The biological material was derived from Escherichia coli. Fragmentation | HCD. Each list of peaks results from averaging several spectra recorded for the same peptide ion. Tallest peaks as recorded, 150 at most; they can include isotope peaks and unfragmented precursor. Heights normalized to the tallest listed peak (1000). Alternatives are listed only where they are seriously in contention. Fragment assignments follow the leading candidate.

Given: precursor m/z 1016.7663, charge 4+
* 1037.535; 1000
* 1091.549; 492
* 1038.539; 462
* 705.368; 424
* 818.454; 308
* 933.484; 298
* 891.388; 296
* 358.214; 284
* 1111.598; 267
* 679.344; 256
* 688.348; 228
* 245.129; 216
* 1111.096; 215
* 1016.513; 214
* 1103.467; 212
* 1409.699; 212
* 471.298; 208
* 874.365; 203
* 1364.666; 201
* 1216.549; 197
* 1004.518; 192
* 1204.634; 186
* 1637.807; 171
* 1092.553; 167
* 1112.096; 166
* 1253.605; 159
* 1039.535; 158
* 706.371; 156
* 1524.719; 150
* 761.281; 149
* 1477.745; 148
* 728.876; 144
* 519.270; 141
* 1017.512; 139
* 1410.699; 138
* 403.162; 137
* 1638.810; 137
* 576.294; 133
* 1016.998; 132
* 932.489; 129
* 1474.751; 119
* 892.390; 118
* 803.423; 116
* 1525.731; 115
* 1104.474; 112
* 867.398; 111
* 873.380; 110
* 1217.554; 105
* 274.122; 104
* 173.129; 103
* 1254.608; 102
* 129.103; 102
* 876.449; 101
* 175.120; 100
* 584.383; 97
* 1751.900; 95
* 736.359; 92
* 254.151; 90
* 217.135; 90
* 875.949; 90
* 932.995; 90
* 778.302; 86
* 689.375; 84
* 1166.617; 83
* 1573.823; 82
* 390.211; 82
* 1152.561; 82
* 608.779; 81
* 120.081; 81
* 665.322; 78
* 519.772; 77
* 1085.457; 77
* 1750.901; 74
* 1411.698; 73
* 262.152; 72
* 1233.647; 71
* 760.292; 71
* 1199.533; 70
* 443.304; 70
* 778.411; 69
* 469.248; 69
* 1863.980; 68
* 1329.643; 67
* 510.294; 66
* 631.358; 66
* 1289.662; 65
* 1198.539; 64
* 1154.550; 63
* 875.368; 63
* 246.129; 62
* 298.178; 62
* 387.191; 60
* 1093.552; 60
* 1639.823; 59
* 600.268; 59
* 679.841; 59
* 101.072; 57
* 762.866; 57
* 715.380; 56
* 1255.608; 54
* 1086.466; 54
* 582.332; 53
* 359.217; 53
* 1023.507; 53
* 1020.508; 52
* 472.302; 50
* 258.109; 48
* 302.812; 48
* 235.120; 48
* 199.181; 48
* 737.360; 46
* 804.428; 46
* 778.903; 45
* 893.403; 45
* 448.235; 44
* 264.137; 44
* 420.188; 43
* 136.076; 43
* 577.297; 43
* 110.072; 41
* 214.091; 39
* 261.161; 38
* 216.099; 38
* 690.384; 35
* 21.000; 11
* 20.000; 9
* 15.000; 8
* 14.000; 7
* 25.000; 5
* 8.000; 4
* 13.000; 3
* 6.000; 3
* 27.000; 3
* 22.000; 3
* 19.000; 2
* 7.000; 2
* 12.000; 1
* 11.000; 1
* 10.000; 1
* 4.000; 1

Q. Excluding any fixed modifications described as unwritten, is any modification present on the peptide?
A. Yes. On the peptide: carbamidomethylation on C34.

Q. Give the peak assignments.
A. 1037.535 -> y9, 1038.539 -> y9 iso1, 891.388 -> b7, 358.214 -> int(PFL), 1111.598 -> y20++ iso1, 245.129 -> int(PF), 1111.096 -> y20++, 1103.467 -> b9, 1409.699 -> y13, 471.298 -> int(PFLL), 874.365 -> b7-NH3, 1216.549 -> b10, 1637.807 -> y15, 1112.096 -> y20++ iso2, 1253.605 -> y11, 1039.535 -> y9 iso2, 1524.719 -> y14, 761.281 -> b6-NH3, 519.270 -> y4, 1410.699 -> y13 iso1, 403.162 -> b3-NH3, 1638.810 -> y15 iso1, 576.294 -> y5, 932.489 -> y17++, 892.390 -> b7 iso1, 803.423 -> y7, 1525.731 -> y14 iso1, 1104.474 -> b9 iso1, 873.380 -> b7-H2O, 1217.554 -> b10 iso1, 274.122 -> b2-H2O, 1254.608 -> y11 iso1, 876.449 -> y16++ iso1, 175.120 -> y1, 584.383 -> int(PFLLI), 1751.900 -> y16 iso1, 217.135 -> int(PF-CO), 875.949 -> y16++, 932.995 -> y17++ iso1, 778.302 -> b6, 689.375 -> y6, 1166.617 -> y21-NH3++, 1152.561 -> y10, 120.081 -> Imm-F, 1085.457 -> b9-H2O, 1750.901 -> y16, 1411.698 -> y13 iso2, 760.292 -> b6-H2O, 1199.533 -> b10-NH3, 1863.980 -> y17, 1329.643 -> b11, 510.294 -> int(PDLIA), 1198.539 -> b10-H2O, 875.368 -> b7-NH3 iso1, 246.129 -> int(PF) iso1, 387.191 -> int(ASLD), 1639.823 -> y15 iso2, 101.072 -> a1, 762.866 -> y14++, 1255.608 -> y11 iso2, 1086.466 -> b9-H2O iso1, 359.217 -> int(PFL) iso1, 1020.508 -> y9-NH3, 472.302 -> int(PFLL) iso1, 258.109 -> int(QE), 235.120 -> int(PH), 804.428 -> y7 iso1, 893.403 -> b7 iso2, 448.235 -> y3, 264.137 -> a2, 420.188 -> b3, 136.076 -> Imm-Y, 577.297 -> y5 iso1, 110.072 -> Imm-H, 261.161 -> int(FL), 690.384 -> y6 iso1

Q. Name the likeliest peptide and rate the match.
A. QYQENDLPDLIASLDQPFLLILDGVTDPHNLGAC[Carbamidomethyl]LR (confidence 99%)